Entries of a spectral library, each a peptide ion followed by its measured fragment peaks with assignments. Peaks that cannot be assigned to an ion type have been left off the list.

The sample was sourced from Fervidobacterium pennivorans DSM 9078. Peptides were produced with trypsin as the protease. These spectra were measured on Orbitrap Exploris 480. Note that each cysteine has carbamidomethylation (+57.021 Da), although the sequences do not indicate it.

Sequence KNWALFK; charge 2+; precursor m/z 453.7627
120.081 100 imm. F
129.102 62 y1-18
130.086 18 y1-17
147.113 23 y1
159.091 4 imm. W
226.118 7 b2-17
294.181 12 y2
372.164 10 NWA internal
407.268 3 y3
445.250 3 precursor-17(2+)
478.299 3 y4
483.235 5 b4-17
485.254 3 NWAL internal
500.260 3 b4
613.347 4 b5
664.380 6 y5
742.393 3 b6-18
760.416 2 b6
761.407 3 y6-17
778.424 10 y6
Estimated confidence: 99%

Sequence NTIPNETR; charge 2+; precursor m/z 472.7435
175.119 12 y1
188.103 17 a2
198.087 26 b2-18
212.103 4 PN internal
216.098 26 b2
276.167 12 y2
308.656 10 y5(2+)
311.170 9 b3-18
329.181 3 b3
341.148 3 PNE internal
519.253 4 y4
598.294 2 y5-18
599.277 7 y5-17
616.304 100 y5
729.386 15 y6
830.436 2 y7
Estimated confidence: 99%

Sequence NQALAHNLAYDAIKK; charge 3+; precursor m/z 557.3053
129.102 100 y1-18
130.086 20 y1-17
136.076 29 imm. Y
147.113 32 y1
157.133 9 AL-28 internal
185.128 7 AL internal
209.104 11 AH internal
226.082 35 b2-17
242.187 5 IK internal
243.109 37 b2
257.198 7 y2-18
275.208 32 y2
314.146 12 b3
350.135 9 AYD internal
375.189 5 b7(2+)
436.231 8 LAHN internal
459.327 21 y4
574.355 16 y5
578.313 5 y10-17(2+)
586.824 29 y10(2+)
622.345 16 y11(2+)
678.886 22 y12(2+)
714.406 35 y13(2+)
737.420 37 y6
769.924 7 y14-17(2+)
808.457 29 y7
921.540 14 y8
1035.578 21 y9
Estimated confidence: 99%

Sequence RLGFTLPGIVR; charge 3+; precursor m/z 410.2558
120.081 28 imm. F
127.087 2 b2-17(2+)
155.082 11 PG internal
158.093 4 y1-17
175.119 20 y1
257.161 4 y2-17
268.166 11 LPG internal
271.176 57 y5(2+)
274.186 4 y2
279.162 6 b5-18(2+)
327.213 10 b3
387.273 7 y3
444.292 46 y4
446.288 5 a4
474.282 13 b4
524.316 6 y5-17
541.345 100 y5
547.335 20 a5
557.319 37 b5-18
575.330 50 b5
660.417 29 a6
688.415 13 b6
Estimated confidence: 99%

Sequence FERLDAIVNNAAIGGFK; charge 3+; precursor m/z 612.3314
120.081 50 imm. F
129.102 55 y1-18
130.086 12 y1-17
147.113 30 y1
157.134 11 AI-28 internal
171.113 5 IG internal
185.129 8 AI internal
185.164 8 IV-28 internal
186.088 4 NA internal
187.071 4 DA internal
213.160 6 IV internal
214.119 9 VN internal
229.093 11 NN internal
257.124 4 NAA internal
294.181 9 y2
300.130 6 NNA internal
351.203 9 y3
371.167 7 NNAA internal
408.225 45 y4
521.308 29 y5
592.346 41 y6
622.323 5 b11(2+)
661.330 35 b5
663.384 24 y7
732.365 90 b6
760.401 6 y8-17
777.425 22 y8
817.457 27 a7
845.451 100 b7
874.444 17 y9-17
891.468 33 y9
916.523 13 a8
944.521 25 b8
973.516 8 y10-17
990.540 9 y10
1058.563 12 b9
Estimated confidence: 99%

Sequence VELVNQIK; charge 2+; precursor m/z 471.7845
129.102 68 y1-18
130.086 19 y1-17
147.113 37 y1
201.123 100 a2
229.118 68 b2
260.197 10 y2
327.204 5 LVN internal
356.192 8 NQI internal
371.231 7 y3-17
388.254 5 y3
455.259 19 LVNQ internal
485.275 7 y4-17
502.299 32 y4
601.366 32 y5
714.451 59 y6
825.486 6 y7-18
843.495 29 y7
Estimated confidence: 99%